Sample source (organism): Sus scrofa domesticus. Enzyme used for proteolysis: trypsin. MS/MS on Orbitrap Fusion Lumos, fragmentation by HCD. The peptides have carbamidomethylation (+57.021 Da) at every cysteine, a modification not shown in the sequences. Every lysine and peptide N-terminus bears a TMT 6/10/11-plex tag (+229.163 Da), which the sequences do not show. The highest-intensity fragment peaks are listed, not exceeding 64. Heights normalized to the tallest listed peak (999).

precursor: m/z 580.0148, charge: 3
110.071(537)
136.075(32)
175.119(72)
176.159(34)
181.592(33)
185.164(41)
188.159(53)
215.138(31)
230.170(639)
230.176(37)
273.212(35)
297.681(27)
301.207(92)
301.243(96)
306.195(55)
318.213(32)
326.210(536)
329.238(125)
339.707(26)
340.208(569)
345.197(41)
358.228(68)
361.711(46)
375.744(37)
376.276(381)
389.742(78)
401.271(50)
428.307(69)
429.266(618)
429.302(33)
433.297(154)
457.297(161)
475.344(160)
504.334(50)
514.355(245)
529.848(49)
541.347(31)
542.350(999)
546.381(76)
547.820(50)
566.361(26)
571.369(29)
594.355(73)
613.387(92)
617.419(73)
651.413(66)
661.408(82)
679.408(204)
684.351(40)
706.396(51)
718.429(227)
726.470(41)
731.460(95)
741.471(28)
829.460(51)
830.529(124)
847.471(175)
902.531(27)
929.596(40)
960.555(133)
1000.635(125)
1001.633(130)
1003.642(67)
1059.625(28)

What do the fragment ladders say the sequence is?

The 3+ precursor at m/z 580.0148 corresponds to a neutral mass of 1737.023 Da.

In the y series, reading runs from the C-terminus and begins at water plus a proton (19.018):
y1 376.276: +357.258 = K(+229.16)
y2 475.344: +99.068 = V
y ion 661.408: +186.064 = a gap that could be W, or A + D, or E + G
y ion 718.429: +57.021 = G
y ion 847.471: +129.042 = E
y ion 960.555: +113.084 = L/I
y ion 1059.625: +99.070 = V
Last y -> MH+ (whole peptide): 678.40 = a gap of unknown composition

In the b series, reading runs from the N-terminus and begins at a proton (1.007):
b1 301.207: +300.200 = A with the terminal +229.16
b2 429.266: +128.059 = Q
b3 542.350: +113.084 = L/I
b4 679.408: +137.058 = H

So far the sequence reads AQLHVLEG(186.064 Da)VK, with masses in place of the unread parts. L stands for leucine or isoleucine, which have the same mass.

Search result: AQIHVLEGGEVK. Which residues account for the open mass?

GE weighs 186.064, for the gap of 186.064.
Whole peptide: calculated 1737.019 Da, measured 1737.023.

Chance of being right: 0.99
Identified fragments: 376.276: y1, 475.344: y2, 661.408: y4, 718.429: y5, 847.471: y6, 960.555: y7, 1059.625: y8, 301.207: b1, 429.266: b2, 542.350: b3, 679.408: b4, 340.208: b4^2, 389.742: b5^2, 829.460: y6-18, 273.212: a1, 401.271: a2, 514.355: a3, 651.413: a4, 110.071: imm H, 230.170: cleaved tag